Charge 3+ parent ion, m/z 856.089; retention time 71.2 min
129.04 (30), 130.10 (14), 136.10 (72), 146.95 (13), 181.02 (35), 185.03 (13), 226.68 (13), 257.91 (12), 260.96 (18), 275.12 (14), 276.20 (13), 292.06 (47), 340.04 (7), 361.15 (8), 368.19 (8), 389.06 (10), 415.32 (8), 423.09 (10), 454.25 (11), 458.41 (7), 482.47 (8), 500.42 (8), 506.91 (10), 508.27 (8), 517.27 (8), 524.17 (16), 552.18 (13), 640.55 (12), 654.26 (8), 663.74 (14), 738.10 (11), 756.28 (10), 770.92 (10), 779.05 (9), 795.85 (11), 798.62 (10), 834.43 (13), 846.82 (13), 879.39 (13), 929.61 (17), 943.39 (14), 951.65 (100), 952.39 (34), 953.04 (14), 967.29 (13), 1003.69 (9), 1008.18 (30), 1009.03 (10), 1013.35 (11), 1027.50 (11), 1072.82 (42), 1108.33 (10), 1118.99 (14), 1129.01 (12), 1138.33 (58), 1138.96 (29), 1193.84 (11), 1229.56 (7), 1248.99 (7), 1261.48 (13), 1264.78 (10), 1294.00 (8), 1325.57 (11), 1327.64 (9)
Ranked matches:
1. YQMEIPENIADRNLPEEYTLK - strong, 90%
Molecular formula: C113H176N28O38S | Bonds covered: 7 of 20 | Precursor neutral mass: 2565.245 Da | Order not shown by the fragments: Y1-Q2, P6-L14, P15-Y18, T19-L20
Marked peaks:
- 951.65: y16++
- 136.10: immonium Y
- 1138.33: y19++
- 292.06: b2
- 1072.82: y18++
- 181.02: y3++
- 129.04: y1-H2O
- 1008.18: y17++
- 524.17: y4 or a4
- 275.12: b2-NH3
- 552.18: b4
- 879.39: y7
- 146.95: y1
- 1129.01: y19-H2O++
- 423.09: b3
- 779.05: b13-H2O++
- 361.15: y3

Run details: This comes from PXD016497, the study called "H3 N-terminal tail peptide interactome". The sample was prepared from Xenopus laevis. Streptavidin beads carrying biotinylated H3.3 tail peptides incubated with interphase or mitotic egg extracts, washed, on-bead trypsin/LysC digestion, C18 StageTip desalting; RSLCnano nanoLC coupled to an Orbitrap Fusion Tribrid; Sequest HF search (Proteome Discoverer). Sample conditions: material: egg extract; extract: biotinylated H3.3 N-terminal tail peptide pull-down, streptavidin beads. Proteins were digested with trypsin. Fragmentation used: HCD. Low-resolution MS/MS; allow 0.5 m/z on fragment masses.